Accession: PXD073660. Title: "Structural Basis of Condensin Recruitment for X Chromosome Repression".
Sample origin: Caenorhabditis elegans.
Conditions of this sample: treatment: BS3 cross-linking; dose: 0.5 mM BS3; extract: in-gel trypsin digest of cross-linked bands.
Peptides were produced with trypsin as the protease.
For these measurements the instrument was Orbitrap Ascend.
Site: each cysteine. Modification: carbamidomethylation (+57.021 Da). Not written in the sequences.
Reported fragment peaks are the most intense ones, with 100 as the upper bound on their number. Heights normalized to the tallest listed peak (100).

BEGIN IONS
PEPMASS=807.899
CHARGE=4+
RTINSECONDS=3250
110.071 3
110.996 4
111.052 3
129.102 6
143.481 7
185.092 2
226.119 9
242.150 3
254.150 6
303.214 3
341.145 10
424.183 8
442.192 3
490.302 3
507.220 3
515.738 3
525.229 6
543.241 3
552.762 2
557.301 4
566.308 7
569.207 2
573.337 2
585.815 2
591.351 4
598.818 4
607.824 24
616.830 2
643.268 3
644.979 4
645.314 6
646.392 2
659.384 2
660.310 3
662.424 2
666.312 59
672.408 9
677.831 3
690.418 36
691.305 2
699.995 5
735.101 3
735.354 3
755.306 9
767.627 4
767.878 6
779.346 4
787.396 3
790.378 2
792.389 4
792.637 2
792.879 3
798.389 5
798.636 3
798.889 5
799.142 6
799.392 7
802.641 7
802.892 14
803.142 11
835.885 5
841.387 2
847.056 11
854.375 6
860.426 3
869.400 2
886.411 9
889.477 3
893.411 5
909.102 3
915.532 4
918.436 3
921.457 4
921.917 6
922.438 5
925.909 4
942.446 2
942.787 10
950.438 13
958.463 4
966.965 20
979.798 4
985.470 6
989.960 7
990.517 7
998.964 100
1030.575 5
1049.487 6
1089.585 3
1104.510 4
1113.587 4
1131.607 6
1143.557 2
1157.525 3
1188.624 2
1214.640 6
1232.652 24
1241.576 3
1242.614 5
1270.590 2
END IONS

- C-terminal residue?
  K, that is, lysine.

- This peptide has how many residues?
  It contains 29 residues.

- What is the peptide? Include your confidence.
  1) KTIFTVPQDTTPGATSNDLHHLVSVM[Oxidation]CDK: 99%

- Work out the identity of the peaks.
  Imm-H at 110.071; y1-H2O at 129.102; internal PQ at 226.119; internal PQD at 341.145; internal PQDT at 442.192; b4 at 490.302; internal PQDTT at 543.241; y9 2+ at 552.762; b10-H2O 2+ at 557.301; b10 2+ at 566.308; y4 at 569.207; b5-H2O at 573.337; b5 at 591.351; b11-H2O 2+ at 607.824; b11 2+ at 616.830; a6 at 662.424; y18 3+ at 666.312; b6-H2O at 672.408; y11 2+ at 677.831; b6 at 690.418; y6-CH4SO at 691.305; y19 3+ at 699.995; y12 2+ at 735.354; y6 at 755.306; y7-CH4SO at 790.378; y14 2+ at 835.885; y23 3+ at 847.056; y7 at 854.375; y15 2+ at 886.411; b8 at 915.532; y17-CH4SO 2+ at 918.436; y17 2+ at 950.438; y18-CH4SO 2+ at 966.965; y18-H2O 2+ at 989.960; y18 2+ at 998.964; y19 2+ at 1049.487; y9 at 1104.510; b10-H2O at 1113.587; b10 at 1131.607; y21 2+ at 1157.525; b11-H2O at 1214.640; b11 at 1232.652; y10 at 1241.576

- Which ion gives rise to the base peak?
  It is y18 2+ at m/z 998.964: the last 18 residues (PGATSNDLHHLVSVMCDK), charge 2+.

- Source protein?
  Condensin complex subunit 1 (dpy-28, Q9U2M1), residues 1084 to 1112.

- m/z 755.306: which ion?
  Peak at m/z 755.306, assigned y6: the last 6 residues (SVMCDK), charge 1+.

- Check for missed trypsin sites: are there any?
  The missed-cleavage count is 1, with no cut after K1.